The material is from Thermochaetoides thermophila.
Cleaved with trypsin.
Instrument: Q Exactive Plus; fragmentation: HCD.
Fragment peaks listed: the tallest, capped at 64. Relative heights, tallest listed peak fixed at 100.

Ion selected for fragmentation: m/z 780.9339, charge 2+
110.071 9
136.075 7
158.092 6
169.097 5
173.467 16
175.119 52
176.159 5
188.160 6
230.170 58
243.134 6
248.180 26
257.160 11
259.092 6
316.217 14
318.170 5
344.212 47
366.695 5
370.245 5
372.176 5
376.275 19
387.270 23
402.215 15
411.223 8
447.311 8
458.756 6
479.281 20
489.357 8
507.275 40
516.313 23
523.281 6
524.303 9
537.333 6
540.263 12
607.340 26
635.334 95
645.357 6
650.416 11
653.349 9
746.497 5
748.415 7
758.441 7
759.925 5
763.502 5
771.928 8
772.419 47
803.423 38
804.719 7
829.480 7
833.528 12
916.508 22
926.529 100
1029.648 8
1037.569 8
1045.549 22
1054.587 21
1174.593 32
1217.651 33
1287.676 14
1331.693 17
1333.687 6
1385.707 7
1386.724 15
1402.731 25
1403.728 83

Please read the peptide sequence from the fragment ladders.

Precursor record: m/z 780.9339 | charge 2+ | neutral mass 1559.853 Da.

Reading from the C-terminal end, the y series starts at water plus a proton (19.018):
y1 175.119: +156.101 = R
y3 387.270: +212.151 = a gap, perhaps L/I + V
y4 516.313: +129.043 = E
y5 645.357: +129.044 = E
y6 758.441: +113.084 = L/I
y7 829.480: +71.039 = A
y8 926.529: +97.049 = P
y9 1054.587: +128.058 = Q
y10 1217.651: +163.064 = Y
From the last y ion to the whole peptide (MH+): 343.21 = N with the terminal +229.16

b ladder from the N-terminus, baseline proton = 1.007:
b1 344.212: +343.205 = N with the terminal +229.16
b2 507.275: +163.063 = Y
b3 635.334: +128.059 = Q
b5 803.423: +168.089 = a gap, perhaps A + P
b6 916.508: +113.085 = L/I
b7 1045.549: +129.041 = E
b8 1174.593: +129.044 = E
b9 1287.676: +113.083 = L/I
What is left from the last b ion to MH+ less water: 255.17 = a gap, perhaps R + V

Across the two ladders, b 1287.676 to the complement of y 175.119: 99.07 = V

Peptide: [+229.1629]-NYQPALEELVR | calculated mass: 1559.851 Da. The mass differences alone cannot distinguish L from I.

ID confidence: 99%
Assignments: 926.53 (y8), 635.33 (b3), 230.17 (intact tag), 175.12 (y1), 344.21 (b1), 772.42 (p-17(2+)), 507.28 (b2), 803.42 (b5), 1217.65 (y10), 1174.59 (b8), 607.34 (a3), 387.27 (y3), 516.31 (y4), 1045.55 (b7), 916.51 (b6), 1054.59 (y9), 479.28 (a2), 1287.68 (b9), 316.22 (a1), 540.26 (internal-PALEE), 257.16 (y2-17), 653.35 (internal-PALEEL), 411.22 (internal-PALE), 1037.57 (y9-17), 771.93 (p-18(2+)), 829.48 (y7), 758.44 (y6), 136.08 (Imm-Y), 243.13 (internal-LE), 158.09 (y1-17), 645.36 (y5), 259.09 (internal-EE), 169.10 (internal-PA), 372.18 (internal-LEE), 370.25 (y3-17)